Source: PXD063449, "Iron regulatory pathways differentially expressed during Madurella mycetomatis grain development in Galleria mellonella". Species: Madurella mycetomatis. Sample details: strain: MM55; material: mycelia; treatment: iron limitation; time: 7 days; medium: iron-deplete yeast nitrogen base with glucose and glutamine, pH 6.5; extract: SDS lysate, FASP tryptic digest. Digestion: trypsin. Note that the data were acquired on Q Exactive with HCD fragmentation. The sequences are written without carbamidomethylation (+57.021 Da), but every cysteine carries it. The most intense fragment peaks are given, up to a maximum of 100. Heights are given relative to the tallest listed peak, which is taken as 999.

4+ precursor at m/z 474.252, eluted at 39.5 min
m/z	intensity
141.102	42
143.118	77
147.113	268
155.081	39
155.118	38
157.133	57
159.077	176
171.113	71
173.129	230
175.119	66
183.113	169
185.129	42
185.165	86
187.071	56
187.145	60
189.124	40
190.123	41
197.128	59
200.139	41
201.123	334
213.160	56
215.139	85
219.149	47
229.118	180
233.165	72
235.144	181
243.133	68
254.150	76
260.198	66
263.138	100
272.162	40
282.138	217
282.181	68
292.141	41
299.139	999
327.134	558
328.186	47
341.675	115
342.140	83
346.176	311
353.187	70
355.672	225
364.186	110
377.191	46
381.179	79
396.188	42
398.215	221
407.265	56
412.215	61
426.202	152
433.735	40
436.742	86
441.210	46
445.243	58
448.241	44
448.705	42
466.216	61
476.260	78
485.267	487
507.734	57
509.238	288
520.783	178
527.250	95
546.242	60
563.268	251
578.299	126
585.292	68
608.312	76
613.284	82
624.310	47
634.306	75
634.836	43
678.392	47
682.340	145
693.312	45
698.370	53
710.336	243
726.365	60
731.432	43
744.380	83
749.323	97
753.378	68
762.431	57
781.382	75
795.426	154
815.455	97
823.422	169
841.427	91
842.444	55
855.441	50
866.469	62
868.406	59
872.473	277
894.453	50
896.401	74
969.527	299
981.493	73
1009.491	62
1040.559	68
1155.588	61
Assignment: YYVTVIDAPGHRDFIK
Probability: 99%
Other possibilities: none
PTMs: none; Molecular formula: C89H132N22O24; Theoretical neutral mass: 1892.9785 Da; Intensity explained: 62%; Protein match: Elongation factor 1-alpha (A0A6B9ESN0); Precursor neutral mass: 1892.979 Da
Explained peaks: y1 at 147.113, y2 at 260.198, y3 at 407.265, y5 at 678.392, y6 at 815.455, y7 at 872.473, y7(2+) at 436.742, y8 at 969.527, y8(2+) at 485.267, y9 at 1040.559, y9(2+) at 520.783, y10 at 1155.588, y10(2+) at 578.299, y11(2+) at 634.836, b2 at 327.134, b3 at 426.202, b4 at 527.250, y7-17 at 855.441, y8-18(2+) at 476.260, b4-18 at 509.238, b5-18 at 608.312, a2 at 299.139, internal PG at 155.081, internal DA-28 at 159.077, internal VT-28 at 173.129, internal VT-18 at 183.113, internal VI-28 at 185.165, internal DA at 187.071, internal VT at 201.123, internal VI at 213.160, internal ID at 229.118, internal YV-28 at 235.144, internal YV at 263.138, internal PGH at 292.141, internal VID at 328.186, internal YVT-18 at 346.176, internal YVT at 364.186, internal PGHR at 448.241, internal GHRD at 466.216, internal PGHRD at 563.268, internal PGHRDF at 710.336